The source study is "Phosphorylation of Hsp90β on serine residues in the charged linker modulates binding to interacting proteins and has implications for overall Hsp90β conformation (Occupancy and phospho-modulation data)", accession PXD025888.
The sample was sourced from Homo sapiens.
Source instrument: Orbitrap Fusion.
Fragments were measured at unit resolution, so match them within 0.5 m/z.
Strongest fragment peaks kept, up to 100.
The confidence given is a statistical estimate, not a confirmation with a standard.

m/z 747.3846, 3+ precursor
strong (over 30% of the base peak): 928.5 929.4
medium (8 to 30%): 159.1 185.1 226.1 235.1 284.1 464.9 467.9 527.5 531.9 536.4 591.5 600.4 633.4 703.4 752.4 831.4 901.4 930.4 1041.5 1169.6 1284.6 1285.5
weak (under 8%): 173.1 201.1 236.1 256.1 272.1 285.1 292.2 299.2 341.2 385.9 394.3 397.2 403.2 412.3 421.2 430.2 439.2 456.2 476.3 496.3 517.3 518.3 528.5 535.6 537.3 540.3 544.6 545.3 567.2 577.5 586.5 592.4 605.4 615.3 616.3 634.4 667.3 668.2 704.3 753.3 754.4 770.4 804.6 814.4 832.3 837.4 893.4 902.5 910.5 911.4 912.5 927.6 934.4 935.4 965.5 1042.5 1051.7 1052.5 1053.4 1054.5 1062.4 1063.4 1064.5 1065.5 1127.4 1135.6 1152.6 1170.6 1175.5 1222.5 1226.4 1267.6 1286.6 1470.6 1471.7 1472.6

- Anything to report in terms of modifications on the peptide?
  Yes, modified as follows: a heavy SILAC label on R17.

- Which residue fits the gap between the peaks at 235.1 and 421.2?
  Measured gap 186.1 versus residue mass 186.1: a match to tryptophan (W).

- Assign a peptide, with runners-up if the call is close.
  HPWIVHWDQLPQYQLNR[+10.0083] (99%)

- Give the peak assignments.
  159.1 (imm W) | 185.1 (y1) | 235.1 (b2) | 299.2 (y2) | 394.3 (y3-H2O) | 403.2 (b3-H2O) | 412.3 (y3) | 421.2 (b3) | 464.9 (y7++ or b11-H2O+++) | 527.5 (b8-H2O++) | 536.4 (b8++) | 540.3 (y4) | 591.5 (b9-H2O++) | 600.4 (b9++) | 615.3 (b5-H2O) | 633.4 (b5) | 634.4 (b5 isotope) | 703.4 (y5) | 704.3 (y5 isotope) | 752.4 (b6-H2O) | 753.3 (b6-H2O isotope) | 770.4 (b6) | 814.4 (y6-NH3) | 831.4 (y6) | 832.3 (y6 isotope) | 901.4 (y14-H2O++) | 928.5 (y7) | 929.4 (y7 isotope) | 1041.5 (y8) | 1042.5 (y8 isotope) | 1169.6 (y9) | 1170.6 (y9 isotope) | 1284.6 (y10) | 1285.5 (y10 isotope) | 1470.6 (y11) | 1471.7 (y11 isotope)

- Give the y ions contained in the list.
  y1, y2, y3, y4, y5, y6, y7, y8, y9, y10 and y11.

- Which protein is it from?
  Ribosomal protein S6 kinase alpha-3 (RPS6KA3, P51812), residues 676 to 692.